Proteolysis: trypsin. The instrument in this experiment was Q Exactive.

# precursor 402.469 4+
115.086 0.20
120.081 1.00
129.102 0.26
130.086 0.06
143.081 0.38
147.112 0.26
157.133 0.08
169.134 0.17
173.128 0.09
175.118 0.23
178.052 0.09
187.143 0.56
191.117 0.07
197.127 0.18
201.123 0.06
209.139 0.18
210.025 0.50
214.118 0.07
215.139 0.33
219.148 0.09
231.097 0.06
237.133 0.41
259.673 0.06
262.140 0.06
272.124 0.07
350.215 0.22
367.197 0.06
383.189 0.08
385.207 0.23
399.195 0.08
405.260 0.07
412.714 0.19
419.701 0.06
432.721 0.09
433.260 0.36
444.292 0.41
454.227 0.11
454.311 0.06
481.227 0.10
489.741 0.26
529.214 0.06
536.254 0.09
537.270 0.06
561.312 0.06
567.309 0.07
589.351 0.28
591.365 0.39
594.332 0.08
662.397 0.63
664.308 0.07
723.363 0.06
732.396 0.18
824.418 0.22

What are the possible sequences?
ITSTLINSLQHHDK
Confidence: 99%

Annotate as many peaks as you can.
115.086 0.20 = ?
120.081 1.00 = ?
129.102 0.26 = y1-H2O
130.086 0.06 = y1-NH3
143.081 0.38 = ?
147.112 0.26 = y1
157.133 0.08 = ?
169.134 0.17 = ?
173.128 0.09 = ?
175.118 0.23 = ?
178.052 0.09 = ?
187.143 0.56 = a2
191.117 0.07 = ?
197.127 0.18 = b2-H2O
201.123 0.06 = ?
209.139 0.18 = ?
210.025 0.50 = ?
214.118 0.07 = ?
215.139 0.33 = b2
219.148 0.09 = ?
231.097 0.06 = ?
237.133 0.41 = ?
259.673 0.06 = ?
262.140 0.06 = y2
272.124 0.07 = ?
350.215 0.22 = ?
367.197 0.06 = ?
383.189 0.08 = ?
385.207 0.23 = b4-H2O
399.195 0.08 = y3
405.260 0.07 = ?
412.714 0.19 = ?
419.701 0.06 = ?
432.721 0.09 = y7 2+
433.260 0.36 = ?
444.292 0.41 = ?
454.227 0.11 = ?
454.311 0.06 = ?
481.227 0.10 = y8-NH3 2+
489.741 0.26 = y8 2+
529.214 0.06 = ?
536.254 0.09 = y4
537.270 0.06 = y9-H2O 2+
561.312 0.06 = ?
567.309 0.07 = ?
589.351 0.28 = ?
591.365 0.39 = ?
594.332 0.08 = ?
662.397 0.63 = ?
664.308 0.07 = y5
723.363 0.06 = ?
732.396 0.18 = ?
824.418 0.22 = ?

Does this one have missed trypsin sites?
No missed cleavages.

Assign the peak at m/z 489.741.
At m/z 489.741 the ion is y8 2+, which denotes the last 8 residues (NSLQHHDK), charge 2+.

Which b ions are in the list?
b2.